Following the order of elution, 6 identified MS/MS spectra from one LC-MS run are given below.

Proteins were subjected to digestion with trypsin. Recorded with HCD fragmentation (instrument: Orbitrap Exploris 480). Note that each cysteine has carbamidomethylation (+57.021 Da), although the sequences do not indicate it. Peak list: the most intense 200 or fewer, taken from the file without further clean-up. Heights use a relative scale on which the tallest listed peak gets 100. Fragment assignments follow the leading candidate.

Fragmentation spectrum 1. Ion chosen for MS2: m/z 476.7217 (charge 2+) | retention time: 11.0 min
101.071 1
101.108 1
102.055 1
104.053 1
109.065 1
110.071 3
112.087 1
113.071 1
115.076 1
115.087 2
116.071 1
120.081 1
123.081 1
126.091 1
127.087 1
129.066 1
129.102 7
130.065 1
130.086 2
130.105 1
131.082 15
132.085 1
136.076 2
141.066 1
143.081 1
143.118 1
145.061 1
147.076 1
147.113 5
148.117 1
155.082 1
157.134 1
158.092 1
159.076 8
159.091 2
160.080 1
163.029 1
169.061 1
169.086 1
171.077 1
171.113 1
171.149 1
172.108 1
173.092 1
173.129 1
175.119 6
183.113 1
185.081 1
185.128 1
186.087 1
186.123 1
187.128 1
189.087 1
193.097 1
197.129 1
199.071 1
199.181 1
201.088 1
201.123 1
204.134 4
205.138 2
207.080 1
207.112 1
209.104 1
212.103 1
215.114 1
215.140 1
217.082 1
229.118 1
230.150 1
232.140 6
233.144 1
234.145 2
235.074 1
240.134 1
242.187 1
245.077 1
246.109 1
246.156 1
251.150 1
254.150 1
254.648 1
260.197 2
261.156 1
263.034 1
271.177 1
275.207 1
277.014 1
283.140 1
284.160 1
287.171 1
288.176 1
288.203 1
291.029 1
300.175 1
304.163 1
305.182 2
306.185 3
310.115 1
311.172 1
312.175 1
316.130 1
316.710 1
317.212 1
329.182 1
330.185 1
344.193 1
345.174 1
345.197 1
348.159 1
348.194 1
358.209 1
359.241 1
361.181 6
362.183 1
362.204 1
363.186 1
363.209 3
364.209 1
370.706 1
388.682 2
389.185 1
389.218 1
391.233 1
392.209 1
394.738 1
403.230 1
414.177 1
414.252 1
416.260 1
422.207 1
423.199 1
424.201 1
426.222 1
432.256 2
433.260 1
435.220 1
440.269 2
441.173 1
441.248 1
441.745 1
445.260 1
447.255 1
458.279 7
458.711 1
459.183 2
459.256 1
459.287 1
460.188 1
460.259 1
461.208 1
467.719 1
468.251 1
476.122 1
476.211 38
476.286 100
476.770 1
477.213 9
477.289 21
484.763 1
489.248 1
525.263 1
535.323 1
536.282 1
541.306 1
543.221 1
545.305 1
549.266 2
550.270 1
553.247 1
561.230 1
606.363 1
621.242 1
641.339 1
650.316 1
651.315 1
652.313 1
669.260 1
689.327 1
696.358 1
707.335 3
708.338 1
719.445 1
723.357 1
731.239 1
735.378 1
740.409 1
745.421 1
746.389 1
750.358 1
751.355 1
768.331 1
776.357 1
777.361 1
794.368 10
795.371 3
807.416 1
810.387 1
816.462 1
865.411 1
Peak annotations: 101.108 Imm-K; 102.055 Imm-E; 129.102 y1-H2O; 130.086 y1-NH3; 130.105 y1-H2O M+1; 131.082 a2; 132.085 a2 M+1; 141.066 b2-H2O; 147.113 y1; 148.117 y1 M+1; 159.076 b2; 159.091 Imm-W; 160.080 b2 M+1; 234.145 y2; 246.109 b3; 345.174 y3-H2O; 363.186 y3; 388.682 y7-H2O++; 389.185 y7-H2O++ M+1; 467.719 precursor-H2O++; 549.266 y4; 550.270 y4 M+1; 650.316 y5; 651.315 y5 M+1; 689.327 y6-H2O; 707.335 y6; 708.338 y6 M+1; 776.357 y7-H2O; 777.361 y7-H2O M+1; 794.368 y7; 795.371 y7 M+1; 865.411 y8
Possible identities: {"SASGTWESK": "near certain"}
Error: -1.0 ppm
Backbone bonds with an ion: 8 of 8
Neutral mass: 951.429 Da

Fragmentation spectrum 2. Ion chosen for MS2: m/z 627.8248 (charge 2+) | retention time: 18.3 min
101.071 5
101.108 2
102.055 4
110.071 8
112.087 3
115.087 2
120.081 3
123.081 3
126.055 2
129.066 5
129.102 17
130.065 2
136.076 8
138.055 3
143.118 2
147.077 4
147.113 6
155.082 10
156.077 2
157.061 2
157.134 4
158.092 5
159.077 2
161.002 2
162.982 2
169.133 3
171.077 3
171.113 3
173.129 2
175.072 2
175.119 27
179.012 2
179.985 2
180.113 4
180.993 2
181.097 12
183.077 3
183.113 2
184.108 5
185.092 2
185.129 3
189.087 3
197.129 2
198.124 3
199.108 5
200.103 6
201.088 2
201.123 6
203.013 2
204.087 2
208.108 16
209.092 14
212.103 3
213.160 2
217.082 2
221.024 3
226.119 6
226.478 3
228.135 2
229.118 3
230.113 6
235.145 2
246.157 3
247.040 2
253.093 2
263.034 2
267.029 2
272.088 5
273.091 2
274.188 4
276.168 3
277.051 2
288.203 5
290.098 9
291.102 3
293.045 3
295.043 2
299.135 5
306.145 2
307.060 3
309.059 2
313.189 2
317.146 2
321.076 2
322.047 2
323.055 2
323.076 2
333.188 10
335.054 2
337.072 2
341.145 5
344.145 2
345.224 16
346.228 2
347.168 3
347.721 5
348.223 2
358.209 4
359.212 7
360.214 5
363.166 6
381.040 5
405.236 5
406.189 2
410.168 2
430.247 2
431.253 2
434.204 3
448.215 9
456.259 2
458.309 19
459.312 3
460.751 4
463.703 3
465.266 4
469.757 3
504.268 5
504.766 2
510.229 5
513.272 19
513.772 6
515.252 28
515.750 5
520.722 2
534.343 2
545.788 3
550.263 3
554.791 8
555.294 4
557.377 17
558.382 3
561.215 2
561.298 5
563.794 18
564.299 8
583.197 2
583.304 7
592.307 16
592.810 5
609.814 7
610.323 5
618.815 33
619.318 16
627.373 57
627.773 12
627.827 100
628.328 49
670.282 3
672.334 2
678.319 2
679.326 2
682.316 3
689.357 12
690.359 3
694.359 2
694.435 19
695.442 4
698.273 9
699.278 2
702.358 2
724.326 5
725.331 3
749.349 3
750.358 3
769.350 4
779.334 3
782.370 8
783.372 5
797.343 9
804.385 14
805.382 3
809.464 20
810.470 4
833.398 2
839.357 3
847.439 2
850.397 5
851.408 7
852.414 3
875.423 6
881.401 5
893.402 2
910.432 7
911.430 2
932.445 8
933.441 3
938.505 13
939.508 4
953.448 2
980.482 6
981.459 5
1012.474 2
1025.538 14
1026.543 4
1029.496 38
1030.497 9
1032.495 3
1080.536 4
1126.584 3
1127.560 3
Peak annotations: 101.071 a2; 102.055 Imm-E; 110.071 Imm-H; 112.087 Imm-R-NH3; 129.066 b2; 143.118 internal AV-CO; 157.134 internal IA-CO; 158.092 y1-NH3; 159.077 internal GT; 171.077 internal TS-H2O; 171.113 internal AV; 175.119 y1; 185.129 internal IA; 189.087 internal TS; 212.103 b3-H2O; 213.160 internal VI; 217.082 internal SE; 230.113 b3; 253.093 internal DH; 274.188 y2; 299.135 b4-H2O; 317.146 b4; 345.224 y3; 346.228 y3 M+1; 347.721 y6++; 348.223 y6++ M+1; 405.236 y7++; 458.309 y4; 459.312 y4 M+1; 460.751 y8-H2O++; 469.757 y8++; 504.268 y9-H2O++; 504.766 y9-H2O++ M+1; 513.272 y9++; 513.772 y9++ M+1; 554.791 y10-H2O++; 555.294 y10-H2O++ M+1; 557.377 y5; 558.382 y5 M+1; 561.215 b6; 563.794 y10++; 564.299 y10++ M+1; 583.304 y11-H2O++; 592.307 y11++; 592.810 y11++ M+1; 618.815 precursor-H2O++; 619.318 precursor-H2O++ M+1; 627.827 precursor++; 628.328 precursor++ M+1; 670.282 a7; 694.435 y6; 695.442 y6 M+1; 698.273 b7; 699.278 b7 M+1; 769.350 a8; 779.334 b8-H2O; 797.343 b8; 809.464 y7; 810.470 y7 M+1; 910.432 b9; 911.430 b9 M+1; 938.505 y8; 939.508 y8 M+1; 981.459 b10; 1025.538 y9; 1026.543 y9 M+1; 1080.536 b11; 1126.584 y10
Possible identities: {"AGTSEDHVIAVR": "near certain"}
Error: -1.1 ppm
Backbone bonds with an ion: 11 of 11
Neutral mass: 1253.635 Da

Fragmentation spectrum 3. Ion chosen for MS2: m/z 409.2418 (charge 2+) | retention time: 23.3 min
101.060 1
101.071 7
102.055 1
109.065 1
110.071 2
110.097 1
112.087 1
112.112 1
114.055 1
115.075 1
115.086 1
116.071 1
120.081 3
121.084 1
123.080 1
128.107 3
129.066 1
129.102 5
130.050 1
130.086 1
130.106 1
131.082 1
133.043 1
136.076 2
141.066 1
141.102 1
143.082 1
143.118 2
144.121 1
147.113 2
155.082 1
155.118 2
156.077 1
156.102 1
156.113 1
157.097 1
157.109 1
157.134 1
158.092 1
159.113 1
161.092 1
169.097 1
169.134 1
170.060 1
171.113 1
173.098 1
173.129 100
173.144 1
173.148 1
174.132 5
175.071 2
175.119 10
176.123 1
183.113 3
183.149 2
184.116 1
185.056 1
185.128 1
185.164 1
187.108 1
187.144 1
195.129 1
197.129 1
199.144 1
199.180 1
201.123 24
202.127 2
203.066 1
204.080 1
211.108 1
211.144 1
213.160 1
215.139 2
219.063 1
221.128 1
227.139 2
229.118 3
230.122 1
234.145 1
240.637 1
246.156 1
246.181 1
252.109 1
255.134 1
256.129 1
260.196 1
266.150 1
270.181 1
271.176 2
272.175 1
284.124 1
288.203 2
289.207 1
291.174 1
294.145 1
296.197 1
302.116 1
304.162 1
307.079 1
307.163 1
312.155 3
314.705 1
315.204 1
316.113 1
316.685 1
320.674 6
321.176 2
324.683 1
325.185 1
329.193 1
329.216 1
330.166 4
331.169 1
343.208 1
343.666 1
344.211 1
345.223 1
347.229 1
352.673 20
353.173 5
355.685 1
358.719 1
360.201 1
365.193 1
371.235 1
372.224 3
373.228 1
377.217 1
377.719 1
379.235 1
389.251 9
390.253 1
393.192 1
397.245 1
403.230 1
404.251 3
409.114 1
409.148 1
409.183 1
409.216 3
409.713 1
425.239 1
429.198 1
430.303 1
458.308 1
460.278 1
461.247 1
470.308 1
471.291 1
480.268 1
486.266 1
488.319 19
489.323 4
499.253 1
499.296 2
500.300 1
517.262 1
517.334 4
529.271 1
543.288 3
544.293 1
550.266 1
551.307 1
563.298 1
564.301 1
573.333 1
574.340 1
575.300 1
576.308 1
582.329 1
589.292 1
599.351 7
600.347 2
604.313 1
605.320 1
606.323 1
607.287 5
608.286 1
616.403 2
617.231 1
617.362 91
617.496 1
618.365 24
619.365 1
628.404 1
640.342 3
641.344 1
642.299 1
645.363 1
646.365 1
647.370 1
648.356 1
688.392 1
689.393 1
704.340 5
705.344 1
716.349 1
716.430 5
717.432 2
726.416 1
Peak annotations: 102.055 Imm-E; 112.087 Imm-R-NH3; 157.109 y1-H2O; 158.092 y1-NH3; 173.129 a2; 174.132 a2 M+1; 175.119 y1; 176.123 y1 M+1; 183.113 b2-H2O; 184.116 b2-H2O M+1; 187.144 internal TL-CO; 197.129 internal TL-H2O; 201.123 b2; 202.127 b2 M+1; 211.108 internal VE-H2O; 215.139 internal TL; 229.118 internal VE; 230.122 internal VE M+1; 271.176 y2-NH3; 288.203 y2; 289.207 y2 M+1; 312.155 b3-H2O; 330.166 b3; 331.169 b3 M+1; 358.719 y6++; 372.224 y3-NH3; 373.228 y3-NH3 M+1; 389.251 y3; 390.253 y3 M+1; 470.308 y4-H2O; 471.291 y4-NH3; 488.319 y4; 489.323 y4 M+1; 599.351 y5-H2O; 617.362 y5; 618.365 y5 M+1; 619.365 y5 M+2; 716.430 y6; 717.432 y6 M+1
Possible identities: {"TVEVTLR": "near certain"}
Error: -1.8 ppm
Backbone bonds with an ion: 6 of 6
Neutral mass: 816.469 Da

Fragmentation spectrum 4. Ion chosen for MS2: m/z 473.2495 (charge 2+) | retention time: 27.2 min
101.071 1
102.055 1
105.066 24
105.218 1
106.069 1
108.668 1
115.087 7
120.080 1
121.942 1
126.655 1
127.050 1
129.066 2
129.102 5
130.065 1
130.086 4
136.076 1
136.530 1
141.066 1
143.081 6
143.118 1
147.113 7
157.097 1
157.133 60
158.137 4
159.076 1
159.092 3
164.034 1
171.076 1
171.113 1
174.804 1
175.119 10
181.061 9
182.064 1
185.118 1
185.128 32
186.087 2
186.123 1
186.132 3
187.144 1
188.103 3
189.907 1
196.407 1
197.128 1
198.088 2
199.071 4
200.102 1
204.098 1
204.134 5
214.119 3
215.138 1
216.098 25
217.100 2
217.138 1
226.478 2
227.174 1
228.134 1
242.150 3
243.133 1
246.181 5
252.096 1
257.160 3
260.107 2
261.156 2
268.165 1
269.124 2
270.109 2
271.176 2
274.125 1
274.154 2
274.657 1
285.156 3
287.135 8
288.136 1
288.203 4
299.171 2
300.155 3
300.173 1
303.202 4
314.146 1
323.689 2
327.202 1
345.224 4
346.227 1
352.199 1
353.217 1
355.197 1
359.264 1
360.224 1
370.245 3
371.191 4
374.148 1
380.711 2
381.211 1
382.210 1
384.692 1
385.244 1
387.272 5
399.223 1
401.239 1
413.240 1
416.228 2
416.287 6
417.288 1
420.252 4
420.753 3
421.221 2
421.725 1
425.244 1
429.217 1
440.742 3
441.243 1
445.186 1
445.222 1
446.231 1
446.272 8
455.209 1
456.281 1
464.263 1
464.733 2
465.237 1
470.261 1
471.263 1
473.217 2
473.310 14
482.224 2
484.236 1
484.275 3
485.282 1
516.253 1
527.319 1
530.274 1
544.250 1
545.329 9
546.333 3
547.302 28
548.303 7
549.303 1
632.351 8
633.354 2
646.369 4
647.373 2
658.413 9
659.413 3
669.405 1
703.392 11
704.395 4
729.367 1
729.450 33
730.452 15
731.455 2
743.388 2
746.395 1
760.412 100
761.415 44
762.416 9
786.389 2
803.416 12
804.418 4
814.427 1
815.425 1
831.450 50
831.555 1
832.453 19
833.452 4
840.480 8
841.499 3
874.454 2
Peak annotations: 115.087 a2; 143.081 b2; 159.092 Imm-W; 175.119 y1; 200.102 b3; 271.176 y2-NH3; 288.203 y2; 314.146 b4; 345.224 y3; 346.227 y3 M+1; 429.217 y8-NH3++; 446.272 y4; 464.733 precursor-NH3++; 465.237 precursor-NH3++ M+1; 632.351 y5; 633.354 y5 M+1; 729.367 y6-NH3; 746.395 y6; 786.389 y7-NH3; 803.416 y7; 804.418 y7 M+1; 874.454 y8
Possible identities: {"AAGNWTGLR": "very likely"}
Error: +1.7 ppm
Backbone bonds with an ion: 8 of 8
Neutral mass: 944.484 Da

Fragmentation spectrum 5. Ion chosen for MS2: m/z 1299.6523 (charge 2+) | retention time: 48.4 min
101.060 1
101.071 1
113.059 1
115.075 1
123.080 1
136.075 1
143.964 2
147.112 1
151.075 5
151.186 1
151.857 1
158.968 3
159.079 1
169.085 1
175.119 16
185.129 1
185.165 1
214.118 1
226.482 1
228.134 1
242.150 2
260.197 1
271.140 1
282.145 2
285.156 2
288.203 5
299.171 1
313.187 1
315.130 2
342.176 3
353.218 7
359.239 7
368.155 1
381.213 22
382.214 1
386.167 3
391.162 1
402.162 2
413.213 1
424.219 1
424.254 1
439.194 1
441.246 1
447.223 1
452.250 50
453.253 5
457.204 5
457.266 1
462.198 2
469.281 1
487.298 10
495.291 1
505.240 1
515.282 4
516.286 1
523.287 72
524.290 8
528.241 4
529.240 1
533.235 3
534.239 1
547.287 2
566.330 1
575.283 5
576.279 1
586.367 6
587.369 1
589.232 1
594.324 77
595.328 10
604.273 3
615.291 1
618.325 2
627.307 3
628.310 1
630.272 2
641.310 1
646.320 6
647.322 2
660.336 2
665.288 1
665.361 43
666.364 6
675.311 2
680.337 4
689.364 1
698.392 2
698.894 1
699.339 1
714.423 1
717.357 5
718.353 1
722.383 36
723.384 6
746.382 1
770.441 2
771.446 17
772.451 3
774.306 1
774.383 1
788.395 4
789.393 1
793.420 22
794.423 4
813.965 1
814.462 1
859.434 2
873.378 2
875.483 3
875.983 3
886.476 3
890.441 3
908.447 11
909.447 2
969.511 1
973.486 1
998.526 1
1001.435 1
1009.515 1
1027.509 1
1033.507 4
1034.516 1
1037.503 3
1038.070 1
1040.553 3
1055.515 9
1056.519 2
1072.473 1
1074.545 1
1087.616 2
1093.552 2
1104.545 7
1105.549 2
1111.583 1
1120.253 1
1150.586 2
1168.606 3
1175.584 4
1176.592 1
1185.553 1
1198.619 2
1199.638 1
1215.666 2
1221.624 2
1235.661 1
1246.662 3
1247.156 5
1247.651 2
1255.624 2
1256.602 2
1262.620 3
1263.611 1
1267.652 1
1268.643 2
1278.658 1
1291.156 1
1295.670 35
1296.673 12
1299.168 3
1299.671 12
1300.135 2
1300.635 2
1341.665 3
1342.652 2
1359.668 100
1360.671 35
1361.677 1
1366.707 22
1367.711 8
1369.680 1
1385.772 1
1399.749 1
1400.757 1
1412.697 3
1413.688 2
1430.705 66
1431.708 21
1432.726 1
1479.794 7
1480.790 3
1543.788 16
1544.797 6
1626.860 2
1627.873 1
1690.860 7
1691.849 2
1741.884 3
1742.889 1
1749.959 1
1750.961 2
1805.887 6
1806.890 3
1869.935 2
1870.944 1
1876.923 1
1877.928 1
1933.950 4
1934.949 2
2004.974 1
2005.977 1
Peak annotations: 101.071 Imm-Q; 175.119 y1; 185.129 internal IA; 214.118 internal AAA; 228.134 internal QV; 242.150 internal VAA; 271.140 internal AAAG; 282.145 b3; 285.156 internal GQV; 288.203 y2; 299.171 internal VQA; 313.187 internal QAI; 315.130 internal AGAD; 353.218 a4; 359.239 y3; 381.213 b4; 382.214 b4 M+1; 391.162 internal GADF; 413.213 internal GQVQ; 424.254 a5; 447.223 internal ADFI; 452.250 b5; 453.253 b5 M+1; 487.298 y4; 495.291 a6; 523.287 b6; 524.290 b6 M+1; 566.330 a7; 586.367 y5; 587.369 y5 M+1; 589.232 internal PSAAM[Oxidation]D; 594.324 b7; 595.328 b7 M+1; 665.361 b8; 666.364 b8 M+1; 680.337 y13++; 714.423 y6; 722.383 b9; 723.384 b9 M+1; 771.446 y7; 772.451 y7 M+1; 793.420 b10; 794.423 b10 M+1; 886.476 y8; 890.441 b11-H2O; 908.447 b11; 909.447 b11 M+1; 969.511 y9-CH4SO; 1033.507 y9; 1034.516 y9 M+1; 1037.503 b12-H2O; 1040.553 y10-CH4SO; 1055.515 b12; 1056.519 b12 M+1; 1104.545 y10; 1105.549 y10 M+1; 1111.583 y11-CH4SO; 1150.586 b13-H2O; 1168.606 b13; 1175.584 y11; 1176.592 y11 M+1; 1198.619 y12-CH4SO; 1221.624 b14-H2O; 1262.620 y12; 1267.652 precursor-CH4SO++; 1295.670 y13-CH4SO; 1296.673 y13-CH4SO M+1; 1341.665 y13-H2O; 1342.652 y13-NH3; 1359.668 y13; 1360.671 y13 M+1; 1361.677 y13 M+2; 1366.707 y14-CH4SO; 1367.711 y14-CH4SO M+1; 1412.697 y14-H2O; 1413.688 y14-H2O M+1; 1430.705 y14; 1431.708 y14 M+1; 1479.794 y15-CH4SO; 1480.790 y15-CH4SO M+1; 1543.788 y15; 1544.797 y15 M+1; 1626.860 y16-CH4SO; 1627.873 y16-CH4SO M+1; 1690.860 y16; 1741.884 y17-CH4SO; 1742.889 y17-CH4SO M+1; 1805.887 y17; 1806.890 y17 M+1; 1869.935 y19-CH4SO; 1870.944 y19-CH4SO M+1; 1876.923 y18; 1877.928 y18 M+1; 1933.950 y19; 1934.949 y19 M+1; 2004.974 y20; 2005.977 y20 M+1
Possible identities: {"[Gln->pyro-Glu]-QAVVAAAAGADFIAPSAAM[Oxidation]DGQVQAIR": "near certain"}
Error: -0.3 ppm
Backbone bonds with an ion: 24 of 26
Neutral mass: 2597.290 Da

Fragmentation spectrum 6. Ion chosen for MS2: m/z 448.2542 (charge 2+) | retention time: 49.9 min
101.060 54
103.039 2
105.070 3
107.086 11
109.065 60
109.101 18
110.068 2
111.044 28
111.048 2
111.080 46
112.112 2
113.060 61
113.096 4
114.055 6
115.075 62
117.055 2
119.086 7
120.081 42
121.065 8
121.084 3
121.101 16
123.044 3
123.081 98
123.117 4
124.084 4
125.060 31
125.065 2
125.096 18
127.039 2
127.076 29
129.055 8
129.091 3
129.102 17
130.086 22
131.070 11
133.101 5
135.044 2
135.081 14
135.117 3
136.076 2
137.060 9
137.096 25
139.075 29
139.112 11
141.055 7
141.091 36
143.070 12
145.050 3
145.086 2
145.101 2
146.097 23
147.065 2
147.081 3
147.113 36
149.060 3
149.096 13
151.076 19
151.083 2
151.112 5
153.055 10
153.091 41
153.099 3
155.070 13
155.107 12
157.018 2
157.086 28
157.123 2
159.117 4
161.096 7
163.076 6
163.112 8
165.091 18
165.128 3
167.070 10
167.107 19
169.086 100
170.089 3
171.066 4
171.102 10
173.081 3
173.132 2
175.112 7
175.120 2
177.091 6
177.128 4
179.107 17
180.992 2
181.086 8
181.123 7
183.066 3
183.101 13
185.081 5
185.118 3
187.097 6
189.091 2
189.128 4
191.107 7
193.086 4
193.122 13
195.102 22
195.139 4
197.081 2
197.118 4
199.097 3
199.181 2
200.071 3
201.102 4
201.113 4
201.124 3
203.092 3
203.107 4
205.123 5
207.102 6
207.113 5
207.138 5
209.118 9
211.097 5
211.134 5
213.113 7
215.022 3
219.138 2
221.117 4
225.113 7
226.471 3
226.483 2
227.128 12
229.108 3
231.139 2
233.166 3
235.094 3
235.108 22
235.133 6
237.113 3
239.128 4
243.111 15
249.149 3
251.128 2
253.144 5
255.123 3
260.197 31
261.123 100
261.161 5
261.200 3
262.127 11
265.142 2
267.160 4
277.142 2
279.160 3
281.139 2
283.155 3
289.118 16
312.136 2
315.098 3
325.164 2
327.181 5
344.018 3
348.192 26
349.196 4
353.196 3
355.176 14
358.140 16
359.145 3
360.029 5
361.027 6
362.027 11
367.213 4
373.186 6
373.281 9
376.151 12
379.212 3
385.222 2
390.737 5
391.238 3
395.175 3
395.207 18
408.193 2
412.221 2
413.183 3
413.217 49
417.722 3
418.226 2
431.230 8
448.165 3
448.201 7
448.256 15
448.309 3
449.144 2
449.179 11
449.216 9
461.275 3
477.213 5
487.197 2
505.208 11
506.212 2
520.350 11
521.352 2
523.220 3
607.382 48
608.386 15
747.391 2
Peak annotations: 120.081 Imm-F; 121.084 Imm-F M+1; 129.102 y1-H2O; 130.086 y1-NH3; 147.113 y1; 260.197 y2; 261.123 b2; 261.200 y2 M+1; 262.127 b2 M+1; 358.140 b3-H2O; 359.145 b3-H2O M+1; 373.281 y3; 376.151 b3; 505.208 b4-H2O; 506.212 b4-H2O M+1; 520.350 y4; 521.352 y4 M+1; 523.220 b4
Possible identities: {"M[Oxidation]IDFLLK": "very likely"}
Error: +6.0 ppm
Backbone bonds with an ion: 5 of 6
Neutral mass: 894.494 Da